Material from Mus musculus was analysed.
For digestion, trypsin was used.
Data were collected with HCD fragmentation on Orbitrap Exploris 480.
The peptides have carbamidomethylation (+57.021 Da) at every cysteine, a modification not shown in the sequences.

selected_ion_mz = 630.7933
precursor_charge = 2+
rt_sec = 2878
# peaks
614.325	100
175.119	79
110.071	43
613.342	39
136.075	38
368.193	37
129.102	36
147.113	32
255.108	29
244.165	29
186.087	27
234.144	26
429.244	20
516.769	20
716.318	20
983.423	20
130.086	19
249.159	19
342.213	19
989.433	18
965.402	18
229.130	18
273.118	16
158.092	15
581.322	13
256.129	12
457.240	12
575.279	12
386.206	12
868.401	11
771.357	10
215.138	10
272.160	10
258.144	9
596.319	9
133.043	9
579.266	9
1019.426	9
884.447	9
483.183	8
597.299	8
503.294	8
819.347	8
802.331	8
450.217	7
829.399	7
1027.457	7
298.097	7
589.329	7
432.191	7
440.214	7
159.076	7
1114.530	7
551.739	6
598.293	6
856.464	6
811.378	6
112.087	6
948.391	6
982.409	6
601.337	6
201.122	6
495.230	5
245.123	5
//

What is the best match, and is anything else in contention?
TGICIHETDSK, fairly confident

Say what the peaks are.
- imm. H, 110.071
- y1-H2O, 129.102
- y1-NH3, 130.086
- imm. C(cam), 133.043
- y1, 147.113
- b2, 159.076
- y2, 234.144
- a3, 244.165
- b3, 272.160
- b4, 432.191
- y4, 450.217
- int HETD, 483.183
- y8^2+, 495.230
- y5, 579.266
- y6, 716.318
- b7, 811.378
- y7, 829.399
- y8, 989.433
- b9, 1027.457
Probable co-eluting peptide: ELAEDEPSTDR, charge 2, m/z 631.28; its peaks: y1 175.119, y5 575.279, y7 819.347, y8 948.391, y9 1019.426